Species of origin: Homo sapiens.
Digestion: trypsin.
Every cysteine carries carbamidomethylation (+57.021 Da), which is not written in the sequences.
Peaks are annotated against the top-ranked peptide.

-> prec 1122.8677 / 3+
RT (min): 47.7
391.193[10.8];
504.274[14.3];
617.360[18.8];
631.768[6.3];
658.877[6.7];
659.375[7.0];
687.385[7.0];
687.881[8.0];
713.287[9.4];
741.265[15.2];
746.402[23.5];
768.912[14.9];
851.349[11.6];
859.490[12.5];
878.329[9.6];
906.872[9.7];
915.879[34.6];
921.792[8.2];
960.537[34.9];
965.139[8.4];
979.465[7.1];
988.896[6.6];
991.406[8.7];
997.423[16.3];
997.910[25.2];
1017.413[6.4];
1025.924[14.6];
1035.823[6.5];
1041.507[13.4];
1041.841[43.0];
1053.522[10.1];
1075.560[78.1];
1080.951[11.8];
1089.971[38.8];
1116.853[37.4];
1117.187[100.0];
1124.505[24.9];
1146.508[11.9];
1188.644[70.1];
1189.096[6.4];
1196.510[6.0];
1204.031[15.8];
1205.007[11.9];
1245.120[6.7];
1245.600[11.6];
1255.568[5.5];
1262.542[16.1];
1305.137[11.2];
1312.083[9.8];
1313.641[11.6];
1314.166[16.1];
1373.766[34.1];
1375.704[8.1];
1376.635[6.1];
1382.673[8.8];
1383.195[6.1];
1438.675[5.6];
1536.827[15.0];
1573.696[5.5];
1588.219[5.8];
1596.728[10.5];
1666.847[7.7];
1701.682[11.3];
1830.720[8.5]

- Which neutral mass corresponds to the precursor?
  It is 3365.581 Da, since (m/z − 1.00728) × 3 gives that value.

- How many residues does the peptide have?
  The peptide has 27 residues.

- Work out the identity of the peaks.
  391.193 y3 | 504.274 y4 | 617.360 y5 | 746.402 y6 | 859.490 y7 | 960.537 y8 | 1075.560 y9 | 1188.644 y10 | 658.877 y11++ | 1373.766 y12 | 687.385 y12++ | 1536.827 y13 | 768.912 y13++ | 1245.120 y20++ | 1313.641 y21++ | 1041.507 y25+++ | 741.265 b6 | 878.329 b7 | 991.406 b8 | 1262.542 b10 | 631.768 b10++ | 1701.682 b13 | 851.349 b13++ | 1830.720 b14 | 915.879 b14++ | 997.423 b15++ | 1025.924 b16++ | 1089.971 b17++ | 1146.508 b18++ | 1204.031 b19++ | 1596.728 b26++ | 1305.137 y21-NH3++ | 906.872 b14-H2O++ | 988.896 b15-NH3++ | 1017.413 b16-NH3++ | 1080.951 b17-H2O++ | 1588.219 b26-NH3++ | 1116.853 precursor-H2O+++ | 1117.187 precursor-NH3+++ | 659.375 y11++ M+1 | 687.881 y12++ M+1 | 1041.841 y25+++ M+1

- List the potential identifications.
  EDTEEHHLRDYFEEYGKIDTIEIITDR
How sure: very strong